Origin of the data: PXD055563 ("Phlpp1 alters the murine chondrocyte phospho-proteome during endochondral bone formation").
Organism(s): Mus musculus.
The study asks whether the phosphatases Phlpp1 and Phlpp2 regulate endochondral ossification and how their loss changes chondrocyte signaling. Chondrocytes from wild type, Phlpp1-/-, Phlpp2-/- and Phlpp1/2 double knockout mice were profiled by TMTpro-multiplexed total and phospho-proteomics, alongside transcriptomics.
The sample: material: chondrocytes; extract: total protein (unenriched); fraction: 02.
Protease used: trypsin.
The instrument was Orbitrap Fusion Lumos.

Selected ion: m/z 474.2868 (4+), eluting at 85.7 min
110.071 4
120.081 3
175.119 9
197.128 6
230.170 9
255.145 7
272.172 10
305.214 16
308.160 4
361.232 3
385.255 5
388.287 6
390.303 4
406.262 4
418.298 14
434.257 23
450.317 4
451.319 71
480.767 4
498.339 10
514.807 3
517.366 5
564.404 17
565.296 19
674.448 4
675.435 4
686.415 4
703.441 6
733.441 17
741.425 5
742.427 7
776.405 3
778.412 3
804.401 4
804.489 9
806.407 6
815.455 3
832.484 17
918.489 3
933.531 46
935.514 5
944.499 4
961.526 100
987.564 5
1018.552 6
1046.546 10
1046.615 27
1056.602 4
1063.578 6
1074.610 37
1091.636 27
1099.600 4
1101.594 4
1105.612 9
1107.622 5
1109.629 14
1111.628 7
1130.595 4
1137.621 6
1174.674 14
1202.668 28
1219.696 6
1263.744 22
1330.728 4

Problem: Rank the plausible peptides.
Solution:
* (tmtpro)-RLEEELQQLK(tmtpro), probability 0.99

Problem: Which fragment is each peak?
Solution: 451.319 -> y1, 564.404 -> y2, 703.441 -> b3, 832.484 -> b4, 961.526 -> b5, 1074.610 -> b6, 1202.668 -> b7, 1330.728 -> b8, 674.448 -> y3-H2O, 686.415 -> b3-NH3, 815.455 -> b4-NH3, 944.499 -> b5-NH3, 1056.602 -> b6-H2O, 804.489 -> a4, 933.531 -> a5, 1046.615 -> a6, 1174.674 -> a7, 305.214 -> whole tag

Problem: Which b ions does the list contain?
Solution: b3, b4, b5, b6, b7 and b8.

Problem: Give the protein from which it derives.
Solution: Cytoskeleton-associated protein 4 (Ckap4, Q8BMK4), residues 352 to 361.

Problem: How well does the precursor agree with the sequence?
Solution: Calculation gives m/z 474.2868, hence an error of 0.0 ppm.